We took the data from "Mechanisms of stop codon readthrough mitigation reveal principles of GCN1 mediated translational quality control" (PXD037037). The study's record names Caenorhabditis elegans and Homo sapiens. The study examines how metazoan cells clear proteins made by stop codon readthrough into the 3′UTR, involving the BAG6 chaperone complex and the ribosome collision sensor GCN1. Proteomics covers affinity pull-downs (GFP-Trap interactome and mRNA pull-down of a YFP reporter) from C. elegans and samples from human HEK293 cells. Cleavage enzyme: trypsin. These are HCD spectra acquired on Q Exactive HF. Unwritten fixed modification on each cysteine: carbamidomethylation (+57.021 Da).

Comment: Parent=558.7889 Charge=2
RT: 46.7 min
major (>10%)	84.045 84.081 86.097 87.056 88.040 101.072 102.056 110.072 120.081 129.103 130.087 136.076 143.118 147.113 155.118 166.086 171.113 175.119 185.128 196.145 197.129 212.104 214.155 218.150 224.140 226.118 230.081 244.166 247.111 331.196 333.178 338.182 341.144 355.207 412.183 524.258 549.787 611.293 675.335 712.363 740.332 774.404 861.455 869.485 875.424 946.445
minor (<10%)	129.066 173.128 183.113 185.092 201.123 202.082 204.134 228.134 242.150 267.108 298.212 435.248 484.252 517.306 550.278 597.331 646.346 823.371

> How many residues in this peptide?
It has 9 residues.

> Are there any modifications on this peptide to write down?
None to report.

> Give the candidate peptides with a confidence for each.
* QLYDIEHAK (confidence 99%)

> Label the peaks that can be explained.
84.045 [imm E-H2O], 84.081 [imm K-NH3], 86.097 [imm L/I], 88.040 [imm D], 101.072 [a1], 102.056 [imm E], 110.072 [imm H], 129.103 [y1-H2O], 130.087 [y1-NH3], 136.076 [imm Y], 147.113 [y1], 201.123 [y2-NH3], 214.155 [a2], 218.150 [y2], 224.140 [b2-H2O], 242.150 [b2], 338.182 [y3-NH3], 355.207 [y3], 484.252 [y4], 549.787 [precursor-H2O²⁺], 550.278 [precursor-NH3²⁺], 597.331 [y5], 712.363 [y6], 875.424 [y7]

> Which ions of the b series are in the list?
b2.

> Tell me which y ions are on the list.
y1, y2, y3, y4, y5, y6 and y7.

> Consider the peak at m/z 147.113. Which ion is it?
The peak at m/z 147.113 belongs to y1, i.e. the last residue (K), charge 1+.